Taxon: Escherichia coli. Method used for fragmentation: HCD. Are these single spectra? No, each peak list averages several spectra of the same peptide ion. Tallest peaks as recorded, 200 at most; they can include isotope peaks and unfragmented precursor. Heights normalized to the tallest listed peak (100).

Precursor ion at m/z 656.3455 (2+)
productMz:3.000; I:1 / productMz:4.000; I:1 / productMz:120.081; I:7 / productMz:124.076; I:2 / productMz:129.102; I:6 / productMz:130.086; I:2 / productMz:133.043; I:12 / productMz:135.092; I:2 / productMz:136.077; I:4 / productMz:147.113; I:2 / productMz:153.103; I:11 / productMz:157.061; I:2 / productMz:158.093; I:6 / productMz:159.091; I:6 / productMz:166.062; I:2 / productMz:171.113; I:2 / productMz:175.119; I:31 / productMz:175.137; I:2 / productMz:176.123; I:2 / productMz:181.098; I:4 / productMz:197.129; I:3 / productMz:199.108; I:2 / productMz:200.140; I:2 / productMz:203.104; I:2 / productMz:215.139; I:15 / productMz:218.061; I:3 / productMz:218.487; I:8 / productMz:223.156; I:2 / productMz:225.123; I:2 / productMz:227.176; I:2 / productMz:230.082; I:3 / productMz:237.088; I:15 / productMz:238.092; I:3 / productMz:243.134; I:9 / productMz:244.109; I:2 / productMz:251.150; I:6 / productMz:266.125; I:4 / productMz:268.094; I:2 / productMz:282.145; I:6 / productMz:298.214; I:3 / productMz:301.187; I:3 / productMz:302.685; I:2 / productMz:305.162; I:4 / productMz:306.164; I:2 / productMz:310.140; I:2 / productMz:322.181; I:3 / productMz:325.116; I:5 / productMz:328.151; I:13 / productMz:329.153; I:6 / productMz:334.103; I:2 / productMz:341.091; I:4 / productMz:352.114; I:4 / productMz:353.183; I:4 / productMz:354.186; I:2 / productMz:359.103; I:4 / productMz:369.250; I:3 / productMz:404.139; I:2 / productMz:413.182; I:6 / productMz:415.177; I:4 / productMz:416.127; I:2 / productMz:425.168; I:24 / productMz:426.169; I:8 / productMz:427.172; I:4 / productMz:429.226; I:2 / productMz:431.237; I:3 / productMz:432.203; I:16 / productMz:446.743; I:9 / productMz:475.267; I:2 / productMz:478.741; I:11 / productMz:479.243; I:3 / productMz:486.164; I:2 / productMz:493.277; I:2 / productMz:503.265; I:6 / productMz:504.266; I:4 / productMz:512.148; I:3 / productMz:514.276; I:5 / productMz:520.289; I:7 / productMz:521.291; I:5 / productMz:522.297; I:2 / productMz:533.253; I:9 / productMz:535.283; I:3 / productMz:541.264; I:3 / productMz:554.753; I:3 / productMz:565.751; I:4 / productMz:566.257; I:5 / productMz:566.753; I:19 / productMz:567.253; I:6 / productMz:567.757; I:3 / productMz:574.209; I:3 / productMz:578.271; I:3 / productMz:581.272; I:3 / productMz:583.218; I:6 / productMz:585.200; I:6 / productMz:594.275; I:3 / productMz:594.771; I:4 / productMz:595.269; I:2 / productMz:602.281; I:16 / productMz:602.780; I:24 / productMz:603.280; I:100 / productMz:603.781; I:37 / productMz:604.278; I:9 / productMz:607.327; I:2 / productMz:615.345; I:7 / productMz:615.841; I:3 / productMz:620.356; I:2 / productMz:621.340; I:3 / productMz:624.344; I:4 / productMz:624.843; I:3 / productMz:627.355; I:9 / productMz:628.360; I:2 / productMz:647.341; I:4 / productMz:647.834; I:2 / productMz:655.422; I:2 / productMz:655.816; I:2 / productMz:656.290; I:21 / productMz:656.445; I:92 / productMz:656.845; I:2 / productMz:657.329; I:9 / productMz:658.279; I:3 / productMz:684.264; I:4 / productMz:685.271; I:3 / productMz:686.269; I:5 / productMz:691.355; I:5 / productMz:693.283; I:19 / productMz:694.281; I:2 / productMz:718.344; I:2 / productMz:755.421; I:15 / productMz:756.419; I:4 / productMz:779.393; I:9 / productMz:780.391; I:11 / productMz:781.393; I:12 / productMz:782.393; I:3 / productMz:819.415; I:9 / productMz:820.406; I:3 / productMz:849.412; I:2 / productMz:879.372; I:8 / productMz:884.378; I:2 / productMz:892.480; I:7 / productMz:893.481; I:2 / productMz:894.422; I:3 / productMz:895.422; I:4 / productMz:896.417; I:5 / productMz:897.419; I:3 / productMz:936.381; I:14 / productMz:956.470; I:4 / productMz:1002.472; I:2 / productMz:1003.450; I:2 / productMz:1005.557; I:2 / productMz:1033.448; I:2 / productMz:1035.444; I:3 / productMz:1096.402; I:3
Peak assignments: 175.12 y1 +R, 431.24 y3 +QQ, 578.27 y4 +M[Oxidation], 691.36 y5 +L, 819.42 y6 +Q, 956.47 y7 +H, 478.74 y7^2+, 535.28 y8^2+ +L, 243.13 b2 +EI, 493.28 b4 +LH, 621.34 b5 +Q, 158.09 y1-NH3, 514.28 y4-CH4SO, 627.36 y5-CH4SO, 755.42 y6-CH4SO, 892.48 y7-CH4SO, 446.74 y7-CH4SO^2+, 1005.56 y8-CH4SO, 225.12 b2-H2O, 475.27 b4-H2O, 215.14 a2, 624.34 precursor-CH4SO^2+, 647.34 precursor-H2O^2+, 647.83 precursor-NH3^2+, 176.12 y1 13C, 479.24 y7^2+ 13C, 624.84 precursor-CH4SO^2+ 13C, 628.36 y5-CH4SO 13C, 756.42 y6-CH4SO 13C, 820.41 y6 13C, 893.48 y7-CH4SO 13C
Peptide: EILHQLM[Oxidation]QQR - high
Formula: C55H94N18O17S
Theoretical neutral mass: 1310.6765 Da
Intensity explained: 18%
Bond coverage: 7 of 9
From protein: Soluble lytic murein transglycosylase (slt, P0AGC3)
Taxon: Escherichia coli
Residues the ladder does not order: E1-I2